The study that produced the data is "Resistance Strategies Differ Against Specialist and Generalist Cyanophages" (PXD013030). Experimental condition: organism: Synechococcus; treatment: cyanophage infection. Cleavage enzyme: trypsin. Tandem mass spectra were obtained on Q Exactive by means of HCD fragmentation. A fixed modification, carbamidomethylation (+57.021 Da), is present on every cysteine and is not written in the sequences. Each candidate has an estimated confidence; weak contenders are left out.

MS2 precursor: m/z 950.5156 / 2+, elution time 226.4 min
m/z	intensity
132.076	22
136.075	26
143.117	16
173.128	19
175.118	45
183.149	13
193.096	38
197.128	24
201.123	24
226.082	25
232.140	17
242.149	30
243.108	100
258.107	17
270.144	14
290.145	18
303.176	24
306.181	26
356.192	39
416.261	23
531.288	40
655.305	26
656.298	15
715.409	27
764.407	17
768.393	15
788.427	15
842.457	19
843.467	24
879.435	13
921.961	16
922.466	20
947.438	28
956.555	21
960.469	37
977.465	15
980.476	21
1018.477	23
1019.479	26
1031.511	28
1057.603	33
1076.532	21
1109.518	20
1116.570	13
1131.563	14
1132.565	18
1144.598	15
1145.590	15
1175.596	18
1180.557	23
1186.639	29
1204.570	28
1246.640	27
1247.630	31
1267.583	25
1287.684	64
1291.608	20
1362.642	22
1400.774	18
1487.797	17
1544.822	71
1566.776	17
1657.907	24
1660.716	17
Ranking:
* NQIGSLTETLQAIDLAGR - very likely
Mods: none | Elemental formula: C80H138N24O29 | Precursor mass error: +5.5 ppm | Matched intensity: 46% | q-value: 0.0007 | Neutral mass: 1899.017 Da | Termini: one end was not made by the enzyme
Matched peaks:
132.076	22	n/a
136.075	26	n/a
143.117	16	n/a
173.128	19	int SL-CO
175.118	45	y1
183.149	13	n/a
193.096	38	n/a
197.128	24	n/a
201.123	24	int SL
226.082	25	b2-NH3
232.140	17	y2
242.149	30	int QI
243.108	100	b2
258.107	17	n/a
270.144	14	n/a
290.145	18	n/a
303.176	24	y3
306.181	26	n/a
356.192	39	b3
416.261	23	y4
531.288	40	y5
655.305	26	n/a
656.298	15	n/a
715.409	27	y7
764.407	17	y15-NH3²⁺
768.393	15	n/a
788.427	15	n/a
842.457	19	n/a
843.467	24	y8
879.435	13	n/a
921.961	16	n/a
922.466	20	n/a
947.438	28	n/a
956.555	21	y9
960.469	37	n/a
977.465	15	n/a
980.476	21	n/a
1018.477	23	n/a
1019.479	26	n/a
1031.511	28	n/a
1057.603	33	y10
1076.532	21	n/a
1109.518	20	n/a
1116.570	13	n/a
1131.563	14	n/a
1132.565	18	n/a
1144.598	15	n/a
1145.590	15	n/a
1175.596	18	n/a
1180.557	23	n/a
1186.639	29	y11
1204.570	28	n/a
1246.640	27	n/a
1247.630	31	n/a
1267.583	25	n/a
1287.684	64	y12
1291.608	20	n/a
1362.642	22	n/a
1400.774	18	y13
1487.797	17	y14
1544.822	71	y15
1566.776	17	n/a
1657.907	24	y16
1660.716	17	n/a